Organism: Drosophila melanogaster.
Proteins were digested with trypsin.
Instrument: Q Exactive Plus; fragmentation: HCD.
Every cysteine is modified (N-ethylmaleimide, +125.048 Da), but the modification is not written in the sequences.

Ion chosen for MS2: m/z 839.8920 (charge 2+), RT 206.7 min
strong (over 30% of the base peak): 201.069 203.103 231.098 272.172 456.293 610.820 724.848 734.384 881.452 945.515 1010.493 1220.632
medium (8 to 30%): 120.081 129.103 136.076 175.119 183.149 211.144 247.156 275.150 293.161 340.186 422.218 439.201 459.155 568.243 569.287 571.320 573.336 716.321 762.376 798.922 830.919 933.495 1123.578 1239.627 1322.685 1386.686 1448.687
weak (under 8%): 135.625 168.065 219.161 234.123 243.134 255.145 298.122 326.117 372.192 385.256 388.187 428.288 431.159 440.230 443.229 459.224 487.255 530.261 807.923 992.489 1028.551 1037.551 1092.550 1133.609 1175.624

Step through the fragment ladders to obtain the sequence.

The precursor sits at m/z 839.8920 with charge 2+, so the neutral mass is 1677.769 Da.

y ions in order from the C-terminus, measured from water plus a proton (19.018):
y1 175.119: +156.101 = R
y2 272.172: +97.053 = P
y3 385.256: +113.084 = L/I
y4 456.293: +71.037 = A
y5 571.320: +115.027 = D
y6 734.384: +163.064 = Y
y7 881.452: +147.068 = F
y8 1010.493: +129.041 = E
y9 1123.578: +113.085 = L/I
y10 1220.632: +97.054 = P
y11 1448.687: +228.055 = C(+125.05)
From the last y ion up to MH+: 230.09 = possibly E + T, or M + V (order not shown)

With a proton (1.007) as the starting point, the b ladder from the N-terminus reads:
b2 231.098: +230.091 = possibly E + T, or M + V (order not shown)
b3 459.155: +228.057 = C(+125.05)

The steps fix [gap 230.091]CPLEFYDALPR, where a mass stands for residues that they leave open. Each L may be isoleucine.

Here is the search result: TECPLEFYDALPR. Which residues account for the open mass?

TE weighs 230.090, for the gap of 230.091.
Peptide mass: 1677.771 Da (calculated).

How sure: 0.99
Peak labels: [(175.119, "y1"), (272.172, "y2"), (385.256, "y3"), (456.293, "y4"), (571.320, "y5"), (734.384, "y6"), (881.452, "y7"), (1010.493, "y8"), (1123.578, "y9"), (1220.632, "y10"), (610.820, "y10^2+"), (1448.687, "y11"), (724.848, "y11^2+"), (231.098, "b2"), (459.155, "b3"), (255.145, "y2-NH3"), (992.489, "y8-H2O"), (203.103, "a2"), (431.159, "a3"), (183.149, "internal PL-CO"), (211.144, "internal PL"), (243.134, "internal LE"), (298.122, "internal CP-CO"), (326.117, "internal CP"), (340.186, "internal PLE"), (439.201, "internal CPL"), (487.255, "internal PLEF"), (568.243, "internal ECPL"), (120.081, "immonium F"), (136.076, "immonium Y")]